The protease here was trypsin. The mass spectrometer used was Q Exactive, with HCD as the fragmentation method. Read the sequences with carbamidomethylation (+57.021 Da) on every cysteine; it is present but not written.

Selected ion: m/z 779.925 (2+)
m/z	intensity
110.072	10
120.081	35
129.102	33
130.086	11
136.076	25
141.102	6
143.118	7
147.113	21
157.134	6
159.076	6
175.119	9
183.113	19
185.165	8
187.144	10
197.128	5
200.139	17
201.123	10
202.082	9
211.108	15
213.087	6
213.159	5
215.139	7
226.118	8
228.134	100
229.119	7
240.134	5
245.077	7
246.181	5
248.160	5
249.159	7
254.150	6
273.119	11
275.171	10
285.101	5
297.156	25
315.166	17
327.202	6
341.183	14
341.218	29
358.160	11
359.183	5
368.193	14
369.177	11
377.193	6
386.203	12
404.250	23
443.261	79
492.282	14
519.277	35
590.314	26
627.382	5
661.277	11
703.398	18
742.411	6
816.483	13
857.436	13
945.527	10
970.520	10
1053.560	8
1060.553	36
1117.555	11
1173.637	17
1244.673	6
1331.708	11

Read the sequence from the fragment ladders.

Precursor record: m/z 779.925 | charge 2+ | neutral mass 1557.835 Da.

y series, read from the C-terminus, beginning at water plus a proton (19.018):
y1 147.113: +128.095 = K
y2 246.181: +99.068 = V
y4 404.250: +158.069 = a gap, perhaps A + S, or G + T
y5 519.277: +115.027 = D
y6 590.314: +71.037 = A
y7 703.398: +113.084 = L/I
y8 816.483: +113.085 = L/I
y9 945.527: +129.044 = E
y10 1060.553: +115.026 = D
y11 1173.637: +113.084 = L/I
y12 1244.673: +71.036 = A
y13 1331.708: +87.035 = S
The whole peptide (MH+) lies 227.13 above the last y ion, matching a gap, perhaps A + R, or L/I + N, or Q + V

b ions: N-terminus first, starting mass one proton (1.007):
b2 228.134: +227.127 = a gap, perhaps A + R, or L/I + N, or Q + V
b3 315.166: +87.032 = S
b4 386.203: +71.037 = A

Together the steps give [227.127 Da]SALDELLAD[158.069 Da]VK, with each open stretch written as its mass. L is written for L/I.

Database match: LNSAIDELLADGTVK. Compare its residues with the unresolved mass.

LN weighs 227.127, for the gap of 227.127.
GT weighs 158.069, for the gap of 158.069.
Peptide mass: 1557.825 Da (calculated).

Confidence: 0.99
Fragment annotation: {"147.113": "y1", "246.181": "y2", "404.250": "y4", "519.277": "y5", "590.314": "y6", "703.398": "y7", "816.483": "y8", "945.527": "y9", "1060.553": "y10", "1173.637": "y11", "1244.673": "y12", "1331.708": "y13", "228.134": "b2", "315.166": "b3", "386.203": "b4", "129.102": "y1-H2O", "130.086": "y1-NH3", "211.108": "b2-NH3", "297.156": "b3-H2O", "368.193": "b4-H2O", "369.177": "b4-NH3", "200.139": "a2", "159.076": "SA internal", "183.113": "TV-H2O internal", "201.123": "TV internal", "202.082": "NS internal", "229.119": "ID internal", "245.077": "DE internal", "273.119": "NSA internal", "358.160": "IDE internal"}